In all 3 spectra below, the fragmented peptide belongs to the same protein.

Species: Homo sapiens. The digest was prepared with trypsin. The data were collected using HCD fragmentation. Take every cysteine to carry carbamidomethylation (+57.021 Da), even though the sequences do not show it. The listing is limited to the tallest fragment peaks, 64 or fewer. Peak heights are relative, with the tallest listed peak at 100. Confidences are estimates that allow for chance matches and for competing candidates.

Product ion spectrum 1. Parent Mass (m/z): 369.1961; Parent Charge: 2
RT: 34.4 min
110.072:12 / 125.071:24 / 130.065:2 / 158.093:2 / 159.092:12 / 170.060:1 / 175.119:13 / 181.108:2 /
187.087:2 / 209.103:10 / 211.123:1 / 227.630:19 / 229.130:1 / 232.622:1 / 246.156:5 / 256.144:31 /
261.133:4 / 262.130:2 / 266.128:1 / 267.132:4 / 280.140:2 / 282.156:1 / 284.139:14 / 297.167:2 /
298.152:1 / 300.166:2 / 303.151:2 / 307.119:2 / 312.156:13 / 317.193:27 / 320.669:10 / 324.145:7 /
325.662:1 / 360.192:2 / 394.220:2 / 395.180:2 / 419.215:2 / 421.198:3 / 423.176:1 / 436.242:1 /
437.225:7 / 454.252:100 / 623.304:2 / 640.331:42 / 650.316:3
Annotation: [(454.252, "y4"), (640.331, "y5"), (256.144, "a2"), (317.193, "y3"), (227.630, "y4 2+"), (284.139, "b2"), (175.119, "y1"), (312.156, "y5-NH3 2+"), (159.092, "imm W"), (110.072, "imm H"), (320.669, "y5 2+"), (209.103, "internal-HA"), (437.225, "y4-NH3"), (324.145, "internal-WH"), (246.156, "y2"), (421.198, "b3"), (623.304, "y5-NH3"), (181.108, "internal-HA-CO"), (158.093, "y1-NH3"), (300.166, "y3-NH3"), (395.180, "internal-WHA"), (360.192, "p-H2O 2+"), (280.140, "internal-HAA"), (436.242, "y4-H2O"), (266.128, "b2-H2O"), (229.130, "y2-NH3")]
Peptide call: PWHAAR
Est. probability: 0.98

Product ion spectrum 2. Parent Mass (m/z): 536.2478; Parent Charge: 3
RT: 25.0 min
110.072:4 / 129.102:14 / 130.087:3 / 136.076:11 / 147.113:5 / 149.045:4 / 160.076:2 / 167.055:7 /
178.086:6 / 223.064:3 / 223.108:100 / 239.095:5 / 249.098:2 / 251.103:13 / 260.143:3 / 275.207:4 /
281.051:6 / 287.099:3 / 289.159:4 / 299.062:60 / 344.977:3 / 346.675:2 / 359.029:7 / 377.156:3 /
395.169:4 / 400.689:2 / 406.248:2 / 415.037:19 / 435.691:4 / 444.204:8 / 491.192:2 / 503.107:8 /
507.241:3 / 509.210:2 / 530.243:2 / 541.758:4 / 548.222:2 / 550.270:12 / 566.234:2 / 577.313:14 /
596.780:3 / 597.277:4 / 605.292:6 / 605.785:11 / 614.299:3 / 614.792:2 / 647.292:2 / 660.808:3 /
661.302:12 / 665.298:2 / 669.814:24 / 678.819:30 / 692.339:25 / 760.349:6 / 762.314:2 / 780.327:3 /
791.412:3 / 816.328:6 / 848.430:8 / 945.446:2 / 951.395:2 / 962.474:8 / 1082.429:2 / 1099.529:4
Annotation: [(223.108, "a2"), (678.819, "y12 2+"), (692.339, "y6"), (669.814, "y12-H2O 2+"), (577.313, "y5"), (129.102, "y1-H2O"), (251.103, "b2"), (550.270, "y10 2+"), (605.785, "y11-NH3 2+"), (136.076, "imm Y"), (848.430, "y8"), (962.474, "y9"), (816.328, "b7"), (605.292, "y11-H2O 2+"), (760.349, "y13 2+"), (147.113, "y1"), (275.207, "y2"), (110.072, "imm H"), (1099.529, "y10"), (395.169, "internal-EQH"), (541.758, "y10-NH3 2+"), (289.159, "y5 2+"), (614.299, "y11 2+"), (507.241, "y13 3+"), (287.099, "internal-DGN"), (130.087, "y1-NH3"), (791.412, "y7"), (377.156, "internal-EQH-H2O"), (260.143, "internal-MK"), (530.243, "p-H2O 3+"), (406.248, "y3"), (509.210, "internal-EQHN"), (346.675, "y6 2+"), (945.446, "y9-NH3")]
Peptide call: SYEQHNGVDGNMKK
Est. probability: 0.99

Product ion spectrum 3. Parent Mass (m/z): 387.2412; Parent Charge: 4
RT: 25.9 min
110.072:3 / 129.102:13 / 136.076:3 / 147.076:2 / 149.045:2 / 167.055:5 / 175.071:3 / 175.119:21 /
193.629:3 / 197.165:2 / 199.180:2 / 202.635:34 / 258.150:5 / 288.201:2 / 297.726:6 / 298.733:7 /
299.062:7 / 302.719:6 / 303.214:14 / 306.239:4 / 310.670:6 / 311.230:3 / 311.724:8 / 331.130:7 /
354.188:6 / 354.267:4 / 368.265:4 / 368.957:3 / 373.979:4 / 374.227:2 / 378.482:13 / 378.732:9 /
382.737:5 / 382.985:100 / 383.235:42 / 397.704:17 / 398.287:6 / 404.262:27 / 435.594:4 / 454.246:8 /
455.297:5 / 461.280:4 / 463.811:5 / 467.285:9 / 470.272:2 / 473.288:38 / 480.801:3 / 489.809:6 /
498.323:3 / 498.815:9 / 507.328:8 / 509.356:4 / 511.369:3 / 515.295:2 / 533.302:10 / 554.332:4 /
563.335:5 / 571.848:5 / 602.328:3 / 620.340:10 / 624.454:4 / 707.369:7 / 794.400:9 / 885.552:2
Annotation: [(382.985, "p-NH3 4+"), (383.235, "p-NH3 4+ M+1"), (473.288, "y12 3+"), (202.635, "y3 2+"), (404.262, "y3"), (175.119, "y1"), (397.704, "y7 2+"), (303.214, "y2"), (533.302, "y4"), (620.340, "y5"), (794.400, "y7"), (498.815, "b9-NH3 2+"), (454.246, "y8 2+"), (311.724, "b5-NH3 2+"), (507.328, "b9 2+"), (707.369, "y6"), (310.670, "y5 2+"), (398.287, "b3"), (354.188, "y6 2+"), (571.848, "b10 2+"), (382.737, "p-H2O 4+"), (563.335, "b10-NH3 2+"), (463.811, "b8 2+"), (455.297, "b8-NH3 2+"), (258.150, "y4-H2O 2+"), (368.265, "b6-NH3 2+"), (435.594, "y11 3+"), (509.356, "b4-NH3"), (311.230, "b5-H2O 2+"), (498.323, "b9-H2O 2+"), (511.369, "internal-IRKL"), (602.328, "y5-H2O"), (193.629, "y3-H2O 2+"), (175.071, "internal-SS"), (147.076, "internal-SS-CO"), (515.295, "y4-H2O")]
Peptide call: KIRKLLSSSETKR
Est. probability: 0.99

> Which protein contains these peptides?
Metastasis-associated protein MTA1 (MTA1, Q13330).

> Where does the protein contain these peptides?
PWHAAR (492-497), SYEQHNGVDGNMKK (584-597), KIRKLLSSSETKR (667-679).

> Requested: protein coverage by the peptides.
Out of 715 residues, 33; that is 5%.